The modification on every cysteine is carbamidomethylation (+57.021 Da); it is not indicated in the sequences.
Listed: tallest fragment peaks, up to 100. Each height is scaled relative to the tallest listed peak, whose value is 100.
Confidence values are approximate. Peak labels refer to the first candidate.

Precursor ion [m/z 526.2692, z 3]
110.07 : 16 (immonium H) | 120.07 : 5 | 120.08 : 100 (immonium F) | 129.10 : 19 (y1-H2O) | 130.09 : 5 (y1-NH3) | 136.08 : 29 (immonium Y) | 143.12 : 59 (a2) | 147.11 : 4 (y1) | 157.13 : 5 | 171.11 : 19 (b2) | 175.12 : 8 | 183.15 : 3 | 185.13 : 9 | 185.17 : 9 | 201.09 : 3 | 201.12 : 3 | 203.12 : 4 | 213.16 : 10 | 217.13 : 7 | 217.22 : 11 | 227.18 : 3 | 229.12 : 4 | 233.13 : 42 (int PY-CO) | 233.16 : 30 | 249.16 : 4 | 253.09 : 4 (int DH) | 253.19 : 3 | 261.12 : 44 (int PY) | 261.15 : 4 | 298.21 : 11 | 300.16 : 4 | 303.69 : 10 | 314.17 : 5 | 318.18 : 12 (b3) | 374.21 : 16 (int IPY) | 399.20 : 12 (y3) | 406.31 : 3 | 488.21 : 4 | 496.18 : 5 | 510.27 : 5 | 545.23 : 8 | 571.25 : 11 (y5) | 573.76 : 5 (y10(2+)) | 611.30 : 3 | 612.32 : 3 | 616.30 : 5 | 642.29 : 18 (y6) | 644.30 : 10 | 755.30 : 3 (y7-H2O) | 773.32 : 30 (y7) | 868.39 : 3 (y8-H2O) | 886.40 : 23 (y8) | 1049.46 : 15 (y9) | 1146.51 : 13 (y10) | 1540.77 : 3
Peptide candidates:
* GLFIPYIMAGDHDK	90%
Calculated mass: 1575.7755 Da | Precursor error: +6.5 ppm | Matched intensity: 71% | Bond coverage: 10 of 13 | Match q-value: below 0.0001 | From protein: Tryptophan synthase alpha chain (trpA, Q8DVF2) | Taxon: Streptococcus mutans | Precursor neutral mass: 1575.786 Da

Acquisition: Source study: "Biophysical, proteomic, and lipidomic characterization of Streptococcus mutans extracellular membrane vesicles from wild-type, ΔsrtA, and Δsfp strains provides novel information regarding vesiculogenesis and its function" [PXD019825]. Species of origin: Streptococcus mutans serotype C. The sample: material: cytoplasmic membrane; medium: Terleckyj defined medium; genotype: wild type. Enzymatic digestion was performed using trypsin. Acquisition instrument: Q Exactive HF.